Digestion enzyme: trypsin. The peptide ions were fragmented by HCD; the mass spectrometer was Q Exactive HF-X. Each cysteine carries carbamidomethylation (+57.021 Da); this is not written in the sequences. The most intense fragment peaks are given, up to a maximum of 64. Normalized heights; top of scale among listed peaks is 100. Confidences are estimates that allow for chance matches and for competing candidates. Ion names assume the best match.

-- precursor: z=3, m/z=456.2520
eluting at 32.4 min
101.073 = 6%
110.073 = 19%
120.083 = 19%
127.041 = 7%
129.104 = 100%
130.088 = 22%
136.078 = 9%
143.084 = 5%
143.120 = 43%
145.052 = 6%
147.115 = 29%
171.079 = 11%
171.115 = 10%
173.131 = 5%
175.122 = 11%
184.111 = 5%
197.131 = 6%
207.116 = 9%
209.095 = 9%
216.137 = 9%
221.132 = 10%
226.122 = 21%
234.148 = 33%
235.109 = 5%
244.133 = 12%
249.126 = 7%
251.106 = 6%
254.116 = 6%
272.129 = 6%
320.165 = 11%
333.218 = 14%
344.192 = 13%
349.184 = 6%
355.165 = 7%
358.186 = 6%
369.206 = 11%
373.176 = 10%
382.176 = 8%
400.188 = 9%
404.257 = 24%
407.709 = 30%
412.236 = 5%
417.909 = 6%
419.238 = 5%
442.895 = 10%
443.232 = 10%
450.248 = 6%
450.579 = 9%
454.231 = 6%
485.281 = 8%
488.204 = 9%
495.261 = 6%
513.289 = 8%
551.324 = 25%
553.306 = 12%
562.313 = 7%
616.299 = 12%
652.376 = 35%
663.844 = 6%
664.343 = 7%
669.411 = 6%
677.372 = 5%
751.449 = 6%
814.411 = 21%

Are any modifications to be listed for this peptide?
No, none to report.

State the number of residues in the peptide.
The peptide is 12 residues long.

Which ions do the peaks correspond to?
120.083 -> immonium F | 129.104 -> y1-H2O | 130.088 -> y1-NH3 | 143.120 -> int AV-CO | 147.115 -> y1 | 171.115 -> int AV | 216.137 -> a2 | 221.132 -> int TF-CO | 226.122 -> b2-H2O | 234.148 -> y2 | 244.133 -> b2 | 249.126 -> int TF | 320.165 -> int TFA | 333.218 -> y3 | 349.184 -> b6-H2O++ | 355.165 -> b3-H2O | 358.186 -> b6++ | 373.176 -> b3 | 404.257 -> y4 | 417.909 -> y11+++ | 419.238 -> int VTFA | 450.248 -> parent-H2O+++ | 450.579 -> parent-NH3+++ | 488.204 -> b4 | 551.324 -> y5 | 553.306 -> y10-H2O++ | 562.313 -> y10++ | 616.299 -> b5 | 652.376 -> y6 | 751.449 -> y7

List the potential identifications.
1. DKEDKVTFAVSK 0.99